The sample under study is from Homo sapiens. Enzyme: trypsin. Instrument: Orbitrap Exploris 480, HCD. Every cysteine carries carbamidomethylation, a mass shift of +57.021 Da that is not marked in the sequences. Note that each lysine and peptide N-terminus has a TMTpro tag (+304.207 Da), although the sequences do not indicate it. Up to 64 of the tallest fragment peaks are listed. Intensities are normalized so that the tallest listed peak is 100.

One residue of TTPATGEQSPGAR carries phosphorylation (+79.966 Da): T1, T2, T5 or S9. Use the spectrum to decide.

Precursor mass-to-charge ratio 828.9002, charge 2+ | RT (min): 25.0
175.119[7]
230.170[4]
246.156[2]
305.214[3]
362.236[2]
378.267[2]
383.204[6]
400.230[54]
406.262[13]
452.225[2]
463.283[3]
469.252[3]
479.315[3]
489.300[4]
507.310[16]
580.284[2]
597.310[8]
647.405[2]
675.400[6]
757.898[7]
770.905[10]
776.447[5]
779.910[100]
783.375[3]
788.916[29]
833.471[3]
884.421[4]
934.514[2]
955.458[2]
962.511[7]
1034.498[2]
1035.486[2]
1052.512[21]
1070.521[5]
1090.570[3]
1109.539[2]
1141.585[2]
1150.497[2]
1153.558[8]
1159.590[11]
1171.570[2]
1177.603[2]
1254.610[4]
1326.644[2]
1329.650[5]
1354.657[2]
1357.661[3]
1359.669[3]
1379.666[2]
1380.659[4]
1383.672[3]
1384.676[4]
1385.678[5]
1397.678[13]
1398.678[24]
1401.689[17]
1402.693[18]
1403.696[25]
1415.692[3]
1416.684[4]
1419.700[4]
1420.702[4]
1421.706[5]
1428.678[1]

S9, not T5, is consistent with b5 at 776.447, b7 at 962.511 and b8 at 1090.570. The assignment to S9 agrees with b2 at 507.310, b4 at 675.400 and b7 at 962.511, while the assignment to T2 does not. Judged by b1 at 406.262, b2 at 507.310 and b7 at 962.511, the fit is to S9 and not to T1. Modification site S9, peptide TTPATGEQS(ph)PGAR.

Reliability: confident, 99%
Ion assignments: 175.119 y1 +R, 246.156 y2 +A, 400.230 y4 +PG, 1150.497 y11, 406.262 b1 +T, 507.310 b2 +T, 675.400 b4 +PA, 776.447 b5 +T, 833.471 b6 +G, 962.511 b7 +E, 1090.570 b8 +Q, 383.204 y4-NH3, 469.252 y5-H3PO4, 597.310 y6-H3PO4, 783.375 y8-H3PO4, 884.421 y9-H3PO4, 955.458 y10-H3PO4, 1052.512 y11-H3PO4, 1153.558 y12-H3PO4, 489.300 b2-H2O, 1159.590 b9-H3PO4, 378.267 a1, 479.315 a2, 647.405 a4, 934.514 a7, 779.910 p-H3PO4^2, 305.214 tag ion